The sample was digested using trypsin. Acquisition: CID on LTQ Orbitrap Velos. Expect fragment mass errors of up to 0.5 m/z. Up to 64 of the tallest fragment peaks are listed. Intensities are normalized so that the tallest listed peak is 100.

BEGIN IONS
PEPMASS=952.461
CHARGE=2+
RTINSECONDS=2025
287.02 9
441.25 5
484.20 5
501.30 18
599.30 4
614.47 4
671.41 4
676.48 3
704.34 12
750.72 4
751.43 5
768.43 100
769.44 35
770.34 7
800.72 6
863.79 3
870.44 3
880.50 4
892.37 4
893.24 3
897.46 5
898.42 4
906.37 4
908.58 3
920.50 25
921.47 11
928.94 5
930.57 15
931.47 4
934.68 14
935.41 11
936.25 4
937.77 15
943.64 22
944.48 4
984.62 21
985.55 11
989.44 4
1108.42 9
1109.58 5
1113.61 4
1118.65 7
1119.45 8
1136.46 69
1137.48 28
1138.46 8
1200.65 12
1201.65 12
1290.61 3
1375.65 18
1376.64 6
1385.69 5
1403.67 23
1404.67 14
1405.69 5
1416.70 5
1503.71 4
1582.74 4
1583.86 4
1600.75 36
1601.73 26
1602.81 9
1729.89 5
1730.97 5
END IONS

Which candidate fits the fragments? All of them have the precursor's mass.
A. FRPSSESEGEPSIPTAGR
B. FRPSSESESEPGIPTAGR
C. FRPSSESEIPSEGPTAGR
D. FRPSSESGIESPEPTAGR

Option B.

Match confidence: 0.99
Fragment ions: 768.43 -> y8; 1136.46 -> b10; 1600.75 -> y16; 769.44 -> y8 iso1; 1137.48 -> b10 iso1; 920.50 -> b8; 1403.67 -> b13; 943.64 -> precursor-H2O++; 984.62 -> y10; 501.30 -> y5; 1375.65 -> a13; 1404.67 -> b13 iso1; 704.34 -> b6; 1200.65 -> y12; 985.55 -> y10 iso1; 921.47 -> b8 iso1; 287.02 -> b2-NH3; 1108.42 -> a10; 1119.45 -> b10-NH3; 897.46 -> y9; 1730.97 -> b17 iso1; 1385.69 -> b13-H2O; 1416.70 -> y14; 751.43 -> y8-NH3; 1729.89 -> b17; 989.44 -> b9-H2O; 1113.61 -> y11; 880.50 -> y9-NH3; 671.41 -> y7; 1583.86 -> y16-H2O iso1; 614.47 -> y6; 1582.74 -> y16-H2O; 898.42 -> y9 iso1; 1503.71 -> y15; 892.37 -> a8; 676.48 -> a6; 1290.61 -> b12